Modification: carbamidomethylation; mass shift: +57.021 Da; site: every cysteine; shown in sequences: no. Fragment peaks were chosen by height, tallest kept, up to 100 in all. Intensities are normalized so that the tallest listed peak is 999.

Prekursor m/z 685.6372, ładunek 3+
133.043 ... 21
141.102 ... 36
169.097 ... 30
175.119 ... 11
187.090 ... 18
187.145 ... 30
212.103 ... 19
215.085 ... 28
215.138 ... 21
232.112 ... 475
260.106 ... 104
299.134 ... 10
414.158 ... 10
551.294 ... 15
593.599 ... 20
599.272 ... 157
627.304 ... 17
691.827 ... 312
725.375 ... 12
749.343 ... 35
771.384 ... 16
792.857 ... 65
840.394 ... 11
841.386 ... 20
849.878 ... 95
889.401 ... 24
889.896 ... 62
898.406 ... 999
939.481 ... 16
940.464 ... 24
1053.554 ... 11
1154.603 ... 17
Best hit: CVPNSN(+0.98)ERYYGYTGAFR
P(correct): 0.99
Molecular formula: C90H127N25O29S | Monoisotopic mass: 2053.8952 Da | Precursor mass error: -2.7 ppm | Matched intensity: 89% | Protein match: Lactotransferrin (LTF, P02788) | Position in protein: 536-552
What each peak is: 175.119 y1, 551.294 y5, 771.384 y7, 627.304 y10^2, 691.827 y11^2, 749.343 y12^2, 792.857 y13^2, 849.878 y14^2, 898.406 y15^2, 599.272 y15^3, 260.106 b2, 889.401 y15-H2O^2, 889.896 y15-NH3^2, 133.043 a1, 232.112 a2, 212.103 internal-PN, 299.134 internal-PNS

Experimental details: Sampled organism(s): Homo sapiens. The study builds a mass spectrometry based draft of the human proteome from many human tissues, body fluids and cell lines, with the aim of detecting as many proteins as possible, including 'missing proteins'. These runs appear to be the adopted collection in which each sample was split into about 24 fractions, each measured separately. Peptides were produced with trypsin as the protease. Acquired with HCD fragmentation.